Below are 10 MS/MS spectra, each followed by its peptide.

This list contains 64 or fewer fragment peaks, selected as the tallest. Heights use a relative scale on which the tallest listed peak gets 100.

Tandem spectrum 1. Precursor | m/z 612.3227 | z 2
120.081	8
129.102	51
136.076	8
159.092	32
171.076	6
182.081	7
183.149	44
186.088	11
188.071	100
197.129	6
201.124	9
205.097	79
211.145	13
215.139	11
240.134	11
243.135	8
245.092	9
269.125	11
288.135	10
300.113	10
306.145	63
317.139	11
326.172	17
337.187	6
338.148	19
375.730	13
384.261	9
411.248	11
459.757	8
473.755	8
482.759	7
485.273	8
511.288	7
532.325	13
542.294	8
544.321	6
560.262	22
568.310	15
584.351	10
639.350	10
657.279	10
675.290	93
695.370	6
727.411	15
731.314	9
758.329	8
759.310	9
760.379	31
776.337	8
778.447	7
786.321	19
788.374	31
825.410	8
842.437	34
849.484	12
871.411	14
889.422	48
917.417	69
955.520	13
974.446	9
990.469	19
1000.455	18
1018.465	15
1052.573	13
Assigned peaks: 842.437 [y9]; 727.411 [y8]; 955.520 [y10]; 1052.573 [y11]; 186.088 [y2-H2O]; 269.125 [b3]; 485.273 [y5]; 825.410 [y9-NH3]; 542.294 [y6]
Peptide matches:
  GNPIDGKGPIANA [90%]

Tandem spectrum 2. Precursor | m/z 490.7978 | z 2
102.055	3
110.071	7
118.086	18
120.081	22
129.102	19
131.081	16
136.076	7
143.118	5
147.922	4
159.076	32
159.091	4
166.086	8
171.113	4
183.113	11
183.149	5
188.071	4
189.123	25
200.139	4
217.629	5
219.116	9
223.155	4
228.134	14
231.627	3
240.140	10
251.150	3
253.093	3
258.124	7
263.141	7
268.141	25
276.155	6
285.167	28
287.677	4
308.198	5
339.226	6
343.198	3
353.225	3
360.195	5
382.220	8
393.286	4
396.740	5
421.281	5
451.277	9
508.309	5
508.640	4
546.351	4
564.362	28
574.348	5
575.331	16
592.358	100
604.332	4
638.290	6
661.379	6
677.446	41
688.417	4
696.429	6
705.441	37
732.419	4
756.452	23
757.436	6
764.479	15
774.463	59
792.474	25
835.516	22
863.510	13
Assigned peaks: 592.358 [b5]; 774.463 [b7-H2O]; 677.446 [a6]; 705.441 [b6]; 159.076 [internal SA]; 564.362 [a5]; 285.167 [b2]; 189.123 [y2]; 792.474 [b7]; 268.141 [b2-NH3]; 835.516 [a8]; 118.086 [y1]; 575.331 [b5-NH3]; 131.081 [internal SA-CO]; 764.479 [a7]; 863.510 [b8]; 240.140 [b4++]; 382.220 [b3]; 696.429 [y7]; 276.155 [y3]; 396.740 [b7++]; 574.348 [b5-H2O]; 508.309 [internal PPLIS]; 421.281 [internal PPLI]; 308.198 [internal PPL]; 688.417 [b6-NH3]; 287.677 [b5-H2O++]; 171.113 [y2-H2O]; 353.225 [b6++]; 231.627 [b4-NH3++]
Peptide matches:
  QRPPLISAV [99%]

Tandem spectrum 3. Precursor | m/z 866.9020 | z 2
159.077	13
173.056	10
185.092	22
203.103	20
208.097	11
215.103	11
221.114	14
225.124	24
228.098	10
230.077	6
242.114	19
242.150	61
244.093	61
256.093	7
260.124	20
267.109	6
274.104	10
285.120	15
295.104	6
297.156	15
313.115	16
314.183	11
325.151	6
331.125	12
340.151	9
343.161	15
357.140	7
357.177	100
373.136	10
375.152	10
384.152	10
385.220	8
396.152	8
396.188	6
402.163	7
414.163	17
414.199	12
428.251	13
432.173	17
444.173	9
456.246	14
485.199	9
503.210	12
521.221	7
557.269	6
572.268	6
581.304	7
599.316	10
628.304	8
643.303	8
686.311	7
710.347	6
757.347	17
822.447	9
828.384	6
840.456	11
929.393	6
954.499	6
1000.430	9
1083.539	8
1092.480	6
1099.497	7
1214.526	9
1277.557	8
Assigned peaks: 357.177 [b3]; 242.150 [b2]; 244.093 [internal QD]; 225.124 [b2-NH3]; 260.124 [y3-H2O]; 203.103 [y2-H2O]; 432.173 [y5-H2O]; 343.161 [internal QDV]; 456.246 [b4]; 221.114 [y2]; 428.251 [a4]; 159.077 [internal GT]; 414.199 [internal QDVA]; 503.210 [y6-H2O]; 331.125 [internal GDGT]; 215.103 [internal DV]; 840.456 [b8]; 314.183 [internal ANK]; 373.136 [internal NEE]; 375.152 [y4-H2O]; 173.056 [internal GD]; 274.104 [internal DGT]; 822.447 [b8-H2O]; 444.173 [internal ANEE]; 340.151 [b3-NH3]; 1277.557 [y13]; 385.220 [internal ANKA]; 1083.539 [b10]; 521.221 [y6]; 256.093 [internal DGT-H2O]; 954.499 [b9]; 1092.480 [y11]; 230.077 [internal GDG]
Peptide matches:
  IQDVANKANEEAGDGTT [99%]

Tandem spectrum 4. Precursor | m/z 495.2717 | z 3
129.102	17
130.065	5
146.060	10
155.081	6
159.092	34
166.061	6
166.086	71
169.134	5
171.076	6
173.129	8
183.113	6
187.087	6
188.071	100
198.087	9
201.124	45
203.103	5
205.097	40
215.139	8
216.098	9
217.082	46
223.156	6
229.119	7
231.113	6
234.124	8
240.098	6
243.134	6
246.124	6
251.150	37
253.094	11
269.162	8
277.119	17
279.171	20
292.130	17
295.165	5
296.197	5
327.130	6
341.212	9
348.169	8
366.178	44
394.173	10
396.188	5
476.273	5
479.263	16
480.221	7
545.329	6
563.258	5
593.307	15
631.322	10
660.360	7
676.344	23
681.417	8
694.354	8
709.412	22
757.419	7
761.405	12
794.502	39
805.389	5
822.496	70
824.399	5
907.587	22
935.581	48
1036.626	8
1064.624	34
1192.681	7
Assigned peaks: 822.496 [b8]; 935.581 [b9]; 205.097 [y1]; 794.502 [a8]; 1064.624 [b10]; 159.092 [immonium W]; 907.587 [a9]; 709.412 [b7]; 292.130 [y2]; 681.417 [a7]; 1036.626 [a10]; 1192.681 [b11]; 187.087 [y1-H2O]; 155.081 [b2]
Peptide matches:
  GPKGRNVIIEQSW [99%]

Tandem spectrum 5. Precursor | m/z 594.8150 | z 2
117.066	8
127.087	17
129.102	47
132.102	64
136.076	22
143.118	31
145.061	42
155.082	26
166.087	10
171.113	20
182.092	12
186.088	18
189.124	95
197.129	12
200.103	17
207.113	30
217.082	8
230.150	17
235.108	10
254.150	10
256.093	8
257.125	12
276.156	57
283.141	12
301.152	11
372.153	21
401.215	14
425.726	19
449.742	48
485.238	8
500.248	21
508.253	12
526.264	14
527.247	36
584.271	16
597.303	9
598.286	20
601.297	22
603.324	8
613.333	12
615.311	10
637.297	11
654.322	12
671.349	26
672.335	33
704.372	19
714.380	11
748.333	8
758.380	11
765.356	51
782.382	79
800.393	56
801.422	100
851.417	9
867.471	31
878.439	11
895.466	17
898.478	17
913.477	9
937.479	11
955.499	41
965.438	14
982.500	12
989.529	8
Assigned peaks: 189.124 [y2]; 782.382 [b8-H2O]; 132.102 [y1]; 276.156 [y3]; 800.393 [b8]; 527.247 [b5-NH3]; 672.335 [b7]; 372.153 [internal DAGQ]; 171.113 [y2-H2O]; 598.286 [b6-NH3]; 895.466 [b9-H2O]; 200.103 [b2]; 526.264 [b5-H2O]; 283.141 [b3-H2O]; 982.500 [b10-H2O]; 257.125 [internal AGQ]; 654.322 [b7-H2O]; 182.092 [b2-H2O]; 301.152 [b3]; 615.311 [b6]; 597.303 [b6-H2O]; 913.477 [b9]; 989.529 [y10]
Peptide matches:
  QATKDAGQISGL [99%]

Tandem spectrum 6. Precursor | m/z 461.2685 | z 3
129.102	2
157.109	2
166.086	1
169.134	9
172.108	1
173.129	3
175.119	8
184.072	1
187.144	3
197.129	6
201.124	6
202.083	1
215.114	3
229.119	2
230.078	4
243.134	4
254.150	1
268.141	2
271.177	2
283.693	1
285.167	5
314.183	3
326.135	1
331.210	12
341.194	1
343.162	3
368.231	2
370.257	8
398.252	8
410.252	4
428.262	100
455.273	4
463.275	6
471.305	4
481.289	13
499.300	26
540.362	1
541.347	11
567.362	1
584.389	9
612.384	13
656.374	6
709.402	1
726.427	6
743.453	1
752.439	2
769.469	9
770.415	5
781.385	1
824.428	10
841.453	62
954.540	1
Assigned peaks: 428.262 [y4]; 841.453 [b7]; 499.300 [b4]; 612.384 [b5]; 481.289 [b4-H2O]; 331.210 [y3]; 541.347 [y5]; 824.428 [b7-NH3]; 584.389 [a5]; 169.134 [internal PV-CO]; 175.119 [y1]; 370.257 [a3]; 398.252 [b3]; 197.129 [internal PV]; 201.124 [internal DL-CO]; 656.374 [y6]; 726.427 [b6]; 285.167 [b2]; 770.415 [y7]; 230.078 [internal ND]; 410.252 [y4-H2O]; 471.305 [a4]; 215.114 [y2-NH3]; 343.162 [internal IND]; 314.183 [y3-NH3]; 157.109 [y1-H2O]; 271.177 [y5++]; 229.119 [internal DL]; 268.141 [b2-NH3]; 254.150 [internal PVG]; 954.540 [b8]; 709.402 [b6-NH3]; 202.083 [internal ND-CO]
Peptide matches:
  RQITINDLPVGR [99%]

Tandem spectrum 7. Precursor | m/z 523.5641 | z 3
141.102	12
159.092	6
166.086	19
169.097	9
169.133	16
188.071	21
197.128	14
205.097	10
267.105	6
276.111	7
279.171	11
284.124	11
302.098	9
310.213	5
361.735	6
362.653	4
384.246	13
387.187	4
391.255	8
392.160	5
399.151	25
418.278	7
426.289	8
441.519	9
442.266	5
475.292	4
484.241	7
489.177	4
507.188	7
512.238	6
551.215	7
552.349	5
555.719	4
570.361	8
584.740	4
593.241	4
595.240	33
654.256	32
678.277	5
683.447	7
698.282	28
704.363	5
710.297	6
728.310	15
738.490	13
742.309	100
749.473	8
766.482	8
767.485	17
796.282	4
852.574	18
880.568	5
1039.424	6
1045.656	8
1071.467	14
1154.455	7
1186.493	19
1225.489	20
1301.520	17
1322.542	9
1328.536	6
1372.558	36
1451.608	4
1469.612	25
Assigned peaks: 1372.558 [y13]; 1469.612 [y14]; 399.151 [internal PADD]; 1186.493 [y11]; 166.086 [y1]; 1301.520 [y12]; 169.133 [a2]; 197.128 [b2]; 1071.467 [y10]; 284.124 [internal PAD]; 302.098 [internal ADD]; 512.238 [internal PADDL]; 704.363 [y7]; 1451.608 [y14-H2O]
Peptide matches:
  VPADDLTDPAPATTF + a calcium ion in place of two protons (+37.947 Da) (site open) [90%]

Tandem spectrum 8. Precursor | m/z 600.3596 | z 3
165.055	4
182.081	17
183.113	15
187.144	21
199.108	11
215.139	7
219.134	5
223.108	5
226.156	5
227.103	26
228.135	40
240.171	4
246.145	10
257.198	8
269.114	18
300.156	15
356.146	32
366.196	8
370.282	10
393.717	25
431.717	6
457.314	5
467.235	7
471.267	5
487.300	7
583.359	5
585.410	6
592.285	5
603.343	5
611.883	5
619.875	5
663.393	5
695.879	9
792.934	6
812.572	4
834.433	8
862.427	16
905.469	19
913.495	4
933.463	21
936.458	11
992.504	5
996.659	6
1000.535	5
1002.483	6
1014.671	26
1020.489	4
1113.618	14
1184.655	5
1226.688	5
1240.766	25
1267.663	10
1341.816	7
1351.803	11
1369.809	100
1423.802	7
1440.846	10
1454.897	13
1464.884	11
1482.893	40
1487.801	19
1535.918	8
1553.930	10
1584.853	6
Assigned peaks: 1369.809 [b12]; 228.135 [y2-H2O]; 1482.893 [b13]; 356.146 [internal PEE]; 1014.671 [b9]; 1240.766 [b11]; 300.156 [y3-NH3]; 1454.897 [a13]; 1464.884 [b13-H2O]; 1351.803 [b12-H2O]; 1553.930 [b14]; 370.282 [b3]; 246.145 [y2]; 257.198 [b2]; 1535.918 [b14-H2O]; 1341.816 [a12]; 996.659 [b9-H2O]; 585.410 [b5]; 457.314 [b4]; 611.883 [b11-H2O++]; 812.572 [b7]; 240.171 [b2-NH3]
Peptide matches:
  KKISKKVTTPEEIAQV [99%]

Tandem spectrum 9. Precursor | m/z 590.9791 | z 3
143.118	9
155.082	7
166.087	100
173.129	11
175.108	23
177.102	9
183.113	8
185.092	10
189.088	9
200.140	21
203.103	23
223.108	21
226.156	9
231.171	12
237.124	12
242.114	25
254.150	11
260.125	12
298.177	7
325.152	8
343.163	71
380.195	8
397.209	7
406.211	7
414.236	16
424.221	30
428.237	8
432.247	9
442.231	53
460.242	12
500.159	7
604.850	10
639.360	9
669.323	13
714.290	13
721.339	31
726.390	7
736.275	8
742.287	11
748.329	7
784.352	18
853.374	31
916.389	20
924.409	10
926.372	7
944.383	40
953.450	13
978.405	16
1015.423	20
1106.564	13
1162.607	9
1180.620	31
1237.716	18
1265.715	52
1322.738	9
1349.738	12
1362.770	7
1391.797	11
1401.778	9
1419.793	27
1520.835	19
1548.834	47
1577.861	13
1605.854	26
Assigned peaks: 166.087 [y1]; 1265.715 [b13]; 1548.834 [b16]; 1419.793 [b15]; 1605.854 [b17]; 223.108 [y2]; 1520.835 [a16]; 1237.716 [a13]; 1577.861 [a17]; 1391.797 [a15]; 604.850 [b12++]; 1401.778 [b15-H2O]; 428.237 [b3]; 1362.770 [b14]
Peptide matches:
  RRDLITPKGGGGGPGEGF [85%]

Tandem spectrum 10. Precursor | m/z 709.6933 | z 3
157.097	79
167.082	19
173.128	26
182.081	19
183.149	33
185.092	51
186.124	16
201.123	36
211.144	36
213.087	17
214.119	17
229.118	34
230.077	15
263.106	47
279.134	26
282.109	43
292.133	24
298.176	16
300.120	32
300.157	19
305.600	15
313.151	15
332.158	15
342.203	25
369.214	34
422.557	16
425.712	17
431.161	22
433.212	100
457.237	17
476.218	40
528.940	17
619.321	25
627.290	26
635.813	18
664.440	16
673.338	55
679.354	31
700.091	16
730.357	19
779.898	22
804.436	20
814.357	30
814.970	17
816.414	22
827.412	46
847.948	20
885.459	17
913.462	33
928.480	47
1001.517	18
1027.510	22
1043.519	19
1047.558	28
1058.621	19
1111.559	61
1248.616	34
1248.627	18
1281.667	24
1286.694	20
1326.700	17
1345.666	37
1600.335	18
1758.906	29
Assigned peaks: 433.212 [y4]; 157.097 [b2]; 1111.559 [y12]; 673.338 [y14++]; 928.480 [y19++]; 827.412 [y8]; 282.109 [internal DPS-H2O]; 1345.666 [y14]; 1248.616 [y13]; 369.214 [y4-CH4SO]; 300.120 [internal DPS]; 1758.906 [y18]; 1047.558 [y12-CH4SO]; 627.290 [y6]; 619.321 [y19+++]; 1281.667 [y14-CH4SO]; 779.898 [y16++]; 847.948 [b18++]; 730.357 [y15++]; 298.176 [internal PSL]
Peptide matches:
  GVDPSLVNPHGGAVSIGHPIGM(+15.99) [95%]

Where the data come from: Taxon: Caenorhabditis elegans. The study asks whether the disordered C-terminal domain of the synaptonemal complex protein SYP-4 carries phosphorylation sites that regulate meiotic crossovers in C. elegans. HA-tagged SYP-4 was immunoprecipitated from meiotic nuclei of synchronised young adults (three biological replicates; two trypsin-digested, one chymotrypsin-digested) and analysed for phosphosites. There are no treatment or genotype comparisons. Protein cleavage by chymotrypsin.